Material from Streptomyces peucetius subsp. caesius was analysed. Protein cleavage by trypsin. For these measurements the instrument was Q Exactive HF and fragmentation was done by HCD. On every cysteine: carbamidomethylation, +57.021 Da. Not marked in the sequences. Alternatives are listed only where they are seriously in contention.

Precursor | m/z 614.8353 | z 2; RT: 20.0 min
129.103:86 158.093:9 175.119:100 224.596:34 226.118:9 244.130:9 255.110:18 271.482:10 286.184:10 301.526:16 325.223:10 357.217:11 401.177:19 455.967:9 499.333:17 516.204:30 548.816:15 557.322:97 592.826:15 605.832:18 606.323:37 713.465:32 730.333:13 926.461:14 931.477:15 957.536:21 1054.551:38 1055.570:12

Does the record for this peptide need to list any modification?
Negative.

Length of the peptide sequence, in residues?
10 amino acid residues.

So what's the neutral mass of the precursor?
Multiplying (m/z − 1.00728) by 2 gives a neutral mass of 1227.656 Da.

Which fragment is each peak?
175.119 y1, 557.322 y9++, 1054.551 b9, 606.323 parent-NH3++, 713.465 y6, 516.204 b4, 957.536 y8, 401.177 b3, 255.110 b2-NH3, 605.832 parent-H2O++, 499.333 y4, 926.461 b8, 730.333 b6, 286.184 y2-NH3, 325.223 internal-PVK, 158.093 y1-NH3

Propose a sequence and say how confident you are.
- DREDLTPVKR 0.99